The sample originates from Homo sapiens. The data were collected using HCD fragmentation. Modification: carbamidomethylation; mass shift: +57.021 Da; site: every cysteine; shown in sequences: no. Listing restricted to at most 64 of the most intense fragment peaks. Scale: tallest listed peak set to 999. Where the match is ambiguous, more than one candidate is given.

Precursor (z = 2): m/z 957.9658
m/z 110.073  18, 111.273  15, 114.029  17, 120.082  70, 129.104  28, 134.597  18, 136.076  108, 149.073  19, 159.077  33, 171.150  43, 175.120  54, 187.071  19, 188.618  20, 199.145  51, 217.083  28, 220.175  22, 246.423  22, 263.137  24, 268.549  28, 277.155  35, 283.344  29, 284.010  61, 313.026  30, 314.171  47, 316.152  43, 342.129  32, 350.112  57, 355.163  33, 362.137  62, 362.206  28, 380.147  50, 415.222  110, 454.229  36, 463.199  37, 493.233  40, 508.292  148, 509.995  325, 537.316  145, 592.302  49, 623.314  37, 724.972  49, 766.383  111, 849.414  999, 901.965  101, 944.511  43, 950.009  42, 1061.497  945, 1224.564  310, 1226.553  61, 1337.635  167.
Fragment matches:
175.120	y1 +R
508.292	y4 +VFS
623.314	y5 +D
849.414	y7 +PE
1061.497	y9 +PD
1224.564	y10 +Y
1337.635	y11 +L
199.145	b2 +VV
314.171	b3 +D
415.222	b4 +T
171.150	a2
217.083	int DT
277.155	int YL
316.152	int VDT
342.129	int DPE
362.137	int DTY-H2O
380.147	int DTY
493.233	int DTYL
120.082	immonium F
136.076	immonium Y
Sequence: VVDTYLYPDPEDVFSR
Est. probability: 99%
Not ruled out: none close
PTMs: none; Explained intensity: 69%; Bond coverage: 10 of 15; From protein: Deoxyribonuclease-1-like 2 (DNASE1L2, Q92874); Organism: Homo sapiens; Measured neutral mass: 1913.917 Da